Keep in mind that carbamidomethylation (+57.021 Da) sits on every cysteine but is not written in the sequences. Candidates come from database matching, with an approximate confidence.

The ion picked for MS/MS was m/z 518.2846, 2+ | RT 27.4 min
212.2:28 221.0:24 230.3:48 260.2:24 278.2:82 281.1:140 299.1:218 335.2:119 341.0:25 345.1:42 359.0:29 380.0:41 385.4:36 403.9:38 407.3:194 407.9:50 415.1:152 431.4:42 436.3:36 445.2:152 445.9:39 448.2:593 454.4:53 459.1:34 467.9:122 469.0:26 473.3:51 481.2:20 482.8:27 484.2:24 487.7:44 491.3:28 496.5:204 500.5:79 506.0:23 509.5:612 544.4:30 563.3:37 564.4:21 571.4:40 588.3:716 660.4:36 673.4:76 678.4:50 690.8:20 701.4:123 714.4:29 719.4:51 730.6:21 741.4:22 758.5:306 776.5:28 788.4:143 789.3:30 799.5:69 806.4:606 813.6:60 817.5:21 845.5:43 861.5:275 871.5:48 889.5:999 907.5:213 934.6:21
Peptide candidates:
#1 TKSRDIGMK, 0.99
Molecular formula: C42H78N14O14S; Error: +0.4 ppm; Bond coverage: 8 of 8; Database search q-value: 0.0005; From protein: Myosin-15 isoform X1 (MYH15, A0ABM5FX89); Position in protein: 1922-1930; Residues whose order the peaks leave open: none
Ion assignments:
212.2  b_2-H2O
230.3  b_2
260.2  y_2-H2O
278.2  y_2
299.1  b_3-H2O
335.2  y_3
431.4  y_4-NH3
445.2  b_8(2+) or a_4
448.2  y_4
467.9  y_8(2+)
473.3  b_4
509.5  prec-H2O(2+)
563.3  y_5
571.4  b_5-NH3
588.3  b_5
701.4  b_6
719.4  y_6
741.4  b_7-NH3
758.5  b_7
788.4  y_7-H2O
789.3  y_7-H2O M+1
806.4  y_7
861.5  a_8
871.5  b_8-H2O
889.5  b_8
934.6  y_8

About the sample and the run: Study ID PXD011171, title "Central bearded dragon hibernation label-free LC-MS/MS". Sample from Pogona vitticeps. The digesting enzyme was trypsin. Spectrometer: Orbitrap Fusion Lumos. Low-resolution MS/MS; allow 0.5 m/z on fragment masses.